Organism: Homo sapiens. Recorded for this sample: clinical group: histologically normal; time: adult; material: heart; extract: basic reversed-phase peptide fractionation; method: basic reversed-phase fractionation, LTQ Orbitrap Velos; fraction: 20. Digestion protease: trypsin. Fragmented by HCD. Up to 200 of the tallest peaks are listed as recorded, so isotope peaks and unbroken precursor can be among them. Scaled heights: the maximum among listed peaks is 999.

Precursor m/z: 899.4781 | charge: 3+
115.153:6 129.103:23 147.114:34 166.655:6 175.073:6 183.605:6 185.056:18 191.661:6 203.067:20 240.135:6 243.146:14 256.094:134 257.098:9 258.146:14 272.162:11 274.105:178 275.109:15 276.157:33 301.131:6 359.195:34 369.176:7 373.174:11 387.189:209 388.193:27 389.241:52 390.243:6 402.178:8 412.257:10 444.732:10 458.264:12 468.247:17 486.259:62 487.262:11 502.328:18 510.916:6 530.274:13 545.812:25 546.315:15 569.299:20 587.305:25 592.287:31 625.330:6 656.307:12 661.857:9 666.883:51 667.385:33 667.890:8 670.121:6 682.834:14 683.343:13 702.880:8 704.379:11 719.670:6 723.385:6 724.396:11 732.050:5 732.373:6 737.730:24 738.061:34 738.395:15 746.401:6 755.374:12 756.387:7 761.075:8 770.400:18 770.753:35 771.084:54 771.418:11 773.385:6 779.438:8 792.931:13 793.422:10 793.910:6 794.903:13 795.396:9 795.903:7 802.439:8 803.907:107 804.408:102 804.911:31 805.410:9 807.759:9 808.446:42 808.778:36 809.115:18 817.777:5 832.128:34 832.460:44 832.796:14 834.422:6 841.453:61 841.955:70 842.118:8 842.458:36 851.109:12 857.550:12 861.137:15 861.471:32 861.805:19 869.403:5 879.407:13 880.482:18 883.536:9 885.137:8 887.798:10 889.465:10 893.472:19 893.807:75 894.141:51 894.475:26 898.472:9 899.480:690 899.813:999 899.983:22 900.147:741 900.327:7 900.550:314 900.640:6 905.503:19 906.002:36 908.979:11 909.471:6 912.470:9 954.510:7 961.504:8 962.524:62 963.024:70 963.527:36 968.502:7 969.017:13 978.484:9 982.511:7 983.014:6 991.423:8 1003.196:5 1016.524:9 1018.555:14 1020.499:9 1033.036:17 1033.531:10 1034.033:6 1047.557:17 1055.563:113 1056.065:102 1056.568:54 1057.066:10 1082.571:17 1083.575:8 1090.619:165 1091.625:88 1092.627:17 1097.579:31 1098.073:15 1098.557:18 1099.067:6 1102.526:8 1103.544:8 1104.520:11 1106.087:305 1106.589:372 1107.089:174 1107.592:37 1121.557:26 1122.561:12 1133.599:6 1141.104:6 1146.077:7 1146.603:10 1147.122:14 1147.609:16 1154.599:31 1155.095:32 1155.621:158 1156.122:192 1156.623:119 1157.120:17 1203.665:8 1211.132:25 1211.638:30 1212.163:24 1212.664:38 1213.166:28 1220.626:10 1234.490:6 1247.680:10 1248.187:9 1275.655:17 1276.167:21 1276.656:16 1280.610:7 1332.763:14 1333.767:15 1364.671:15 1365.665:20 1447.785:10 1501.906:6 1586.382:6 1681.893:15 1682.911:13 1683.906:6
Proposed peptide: DSALVTWNKPHDGGKPITNYILEK
Estimated confidence: high, 99%
Formula: C122H190N32O37; Theoretical neutral mass: 2695.3970 Da; Backbone bonds with an ion: 20 of 23; Source protein: Titin (TTN, Q8WZ42); Position in protein: 17953-17976; Stretches of unproven order: G13-K15, P16-I17
Peak labels: 899.813 [precursor^3 M+1], 900.147 [precursor^3 M+2], 899.480 [precursor^3], 1106.589 [y19^2 M+1], 1106.087 [y19^2], 387.189 [b4], 1156.122 [y20^2 M+1], 274.105 [b3], 1107.089 [y19^2 M+2], 1090.619 [y9], 1155.621 [y20^2], 256.094 [b3-18], 1156.623 [y20^2 M+2], 1055.563 [y18^2], 803.907 [b15^2], 804.408 [b15^2 M+1], 1056.065 [y18^2 M+1], 1091.625 [y9 M+1], 893.807 [precursor-17^3], 963.024 [y17^2 M+1], 841.955 [y15^2 M+1], 962.524 [y17^2], 486.259 [b5], 841.453 [y15^2], 1056.568 [y18^2 M+2], 389.241 [y3], 666.883 [y12^2], 894.141 [precursor-17^3 M+1], 832.460 [y22^3 M+1], 808.446 [y21^3], 1212.664 [y21^2 M+1], 1107.592 [y19^2 M+3], 842.458 [y15^2 M+2], 808.778 [y21^3 M+1], 906.002 [y16^2 M+1], 963.527 [y17^2 M+2], 147.114 [y1], 359.195 [a4], 832.128 [y22^3], 276.157 [y2], 667.385 [y12^2 M+1], 1155.095 [b21^2 M+1], 861.471 [y23^3 M+1], 804.911 [b15^2 M+2], 592.287 [PHDGGK internal], 1097.579 [y19-17^2], 1154.599 [b21^2], 1211.638 [b22^2 M+1], 1213.166 [y21^2 M+2], 388.193 [b4 M+1], 894.475 [precursor-17^3 M+2], 1211.132 [b22^2], 587.305 [b6], 545.812 [y9^2], 1212.163 [y21^2], 129.103 [y1-18], 1276.167 [b23^2 M+1], 1365.665 [b12 M+1], 569.299 [b6-18], 203.067 [b2], 905.503 [y16^2], 861.805 [y23^3 M+2], 893.472 [precursor-18^3], 185.056 [b2-18], 809.115 [y21^3 M+2], 880.482 [y7], 502.328 [y4], 1157.120 [y20^2 M+3], 1092.627 [y9 M+2], 1275.655 [b23^2], 468.247 [b5-18], 1364.671 [b12], 1098.073 [y19-17^2 M+1], 1681.893 [y15], 546.315 [y9^2 M+1], 275.109 [b3 M+1], 861.137 [y23^3], 1333.767 [y12 M+1], 258.146 [y2-18], 1332.763 [y12], 832.796 [y22^3 M+2], 243.146 [NK internal], 682.834 [b12^2], 792.931 [y14^2], 530.274 [TWNK internal], 794.903 [b15-18^2], 458.264 [a5], 755.374 [b7-18], 487.262 [b5 M+1], 908.979 [b17^2], 272.162 [SAL internal], 724.396 [y13^2], 1447.785 [y13], 1247.680 [y22^2], 1057.066 [y18^2 M+3], 1016.524 [b19^2], 257.098 [b3-18 M+1], 805.410 [b15^2 M+3], 1248.187 [y22^2 M+1], 667.890 [y12^2 M+2], 779.438 [y6], 402.178 [TWN internal], 369.176 [b4-18], 1146.077 [b21-17^2], 301.131 [WN internal], 773.385 [b7], 175.073 [a2], 390.243 [YIL internal]